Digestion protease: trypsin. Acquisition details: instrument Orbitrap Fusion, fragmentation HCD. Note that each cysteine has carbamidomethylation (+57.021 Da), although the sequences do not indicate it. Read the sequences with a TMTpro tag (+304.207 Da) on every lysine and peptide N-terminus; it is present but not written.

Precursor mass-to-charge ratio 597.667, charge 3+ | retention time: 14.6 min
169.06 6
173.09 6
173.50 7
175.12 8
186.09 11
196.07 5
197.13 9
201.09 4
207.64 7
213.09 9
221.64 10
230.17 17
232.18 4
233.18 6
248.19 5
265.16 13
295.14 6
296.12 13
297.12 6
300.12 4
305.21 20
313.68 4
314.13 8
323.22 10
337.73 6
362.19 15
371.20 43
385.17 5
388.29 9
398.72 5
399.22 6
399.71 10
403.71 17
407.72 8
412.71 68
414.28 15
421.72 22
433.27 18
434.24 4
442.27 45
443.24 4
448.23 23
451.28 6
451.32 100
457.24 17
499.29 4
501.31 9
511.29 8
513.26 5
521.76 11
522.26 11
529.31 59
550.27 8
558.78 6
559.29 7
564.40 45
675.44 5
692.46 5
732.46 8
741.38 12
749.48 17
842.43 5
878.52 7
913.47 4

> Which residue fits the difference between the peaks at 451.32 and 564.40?
Observed 113.08, residue mass 113.08, matched to leucine or isoleucine (L/I).

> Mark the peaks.
451.32 = y1 +K, 564.40 = y2 +L, 692.46 = y3 +Q, 749.48 = y4 +G, 878.52 = y5 +E, 442.27 = b1 +H, 221.64 = b1 2+, 529.31 = b2 +S, 265.16 = b2 2+, 313.68 = b3 2+ +P, 741.38 = b4 +D, 371.20 = b4 2+, 842.43 = b5 +T, 421.72 = b5 2+, 913.47 = b6 +A, 457.24 = b6 2+, 521.76 = b7 2+ +E, 550.27 = b8 2+ +G, 675.44 = y3-NH3, 732.46 = y4-NH3, 511.29 = b2-H2O, 362.19 = b4-H2O 2+, 412.71 = b5-H2O 2+, 448.23 = b6-H2O 2+, 414.28 = a1, 501.31 = a2, 173.09 = internal TA, 186.09 = internal GQ, 201.09 = internal AE, 213.09 = internal PD, 296.12 = internal PDT-H2O, 300.12 = internal SPD, 314.13 = internal PDT, 385.17 = internal PDTA, 305.21 = intact tag, 522.26 = b7 2+ iso1

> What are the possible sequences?
HSPDTAEGQLK (confident)